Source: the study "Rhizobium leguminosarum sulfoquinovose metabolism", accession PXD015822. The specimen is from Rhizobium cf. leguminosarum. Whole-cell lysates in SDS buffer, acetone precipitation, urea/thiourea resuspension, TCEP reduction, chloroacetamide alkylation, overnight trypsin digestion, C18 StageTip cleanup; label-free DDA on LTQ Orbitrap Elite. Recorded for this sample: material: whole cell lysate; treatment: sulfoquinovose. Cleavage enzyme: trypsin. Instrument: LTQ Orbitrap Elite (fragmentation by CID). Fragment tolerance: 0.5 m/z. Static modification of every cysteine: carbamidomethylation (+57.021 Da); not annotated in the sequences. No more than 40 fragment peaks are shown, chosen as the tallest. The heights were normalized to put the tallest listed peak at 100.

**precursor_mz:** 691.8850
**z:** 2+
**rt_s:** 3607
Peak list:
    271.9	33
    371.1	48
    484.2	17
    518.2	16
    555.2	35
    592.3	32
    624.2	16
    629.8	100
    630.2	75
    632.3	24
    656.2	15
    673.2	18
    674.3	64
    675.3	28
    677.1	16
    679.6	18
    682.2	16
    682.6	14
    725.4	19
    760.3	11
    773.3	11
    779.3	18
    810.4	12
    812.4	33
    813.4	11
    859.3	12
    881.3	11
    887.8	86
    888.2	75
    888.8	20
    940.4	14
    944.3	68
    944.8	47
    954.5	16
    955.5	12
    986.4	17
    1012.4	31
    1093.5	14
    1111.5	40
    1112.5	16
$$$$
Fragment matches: y2 +PR (271.9), y3 +V (371.1), y4 +L (484.2), y5 +A (555.2), y7 +GI (725.4), y8 +S (812.4), y9 +Q (940.4), b10 (1012.4), b11 +V (1111.5), b8-H2O (810.4), b9-H2O (881.3), b11-H2O (1093.5), parent-H2O++ (682.6), y8 isotope (813.4), b11 isotope (1112.5)
Sequences that fit:
1) ELAEQSGIALVPR (low)
2) ELAEQSGIAIVPR (low)
The I/L forms fit the peaks equally well.
Neutral mass: 1381.755 Da